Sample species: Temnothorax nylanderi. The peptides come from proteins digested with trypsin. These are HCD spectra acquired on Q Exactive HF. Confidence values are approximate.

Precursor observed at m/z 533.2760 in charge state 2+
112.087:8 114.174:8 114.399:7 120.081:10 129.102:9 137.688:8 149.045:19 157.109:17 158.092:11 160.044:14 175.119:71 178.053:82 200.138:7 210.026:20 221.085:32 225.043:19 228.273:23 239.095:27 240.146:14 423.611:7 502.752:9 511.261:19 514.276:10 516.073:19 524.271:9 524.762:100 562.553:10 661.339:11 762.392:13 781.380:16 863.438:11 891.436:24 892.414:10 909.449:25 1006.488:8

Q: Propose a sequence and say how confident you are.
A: RQQTFTER 99%

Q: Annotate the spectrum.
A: 112.09 [Imm-R-NH3] | 120.08 [Imm-F] | 157.11 [y(1)-H2O] | 158.09 [y(1)-NH3] | 175.12 [y(1)] | 514.28 [b(4)] | 524.27 [p-H2O^2] | 524.76 [p-NH3^2] | 661.34 [b(5)] | 762.39 [b(6)] | 781.38 [y(6)] | 863.44 [a(7)] | 891.44 [b(7)] | 892.41 [y(7)-NH3] | 909.45 [y(7)]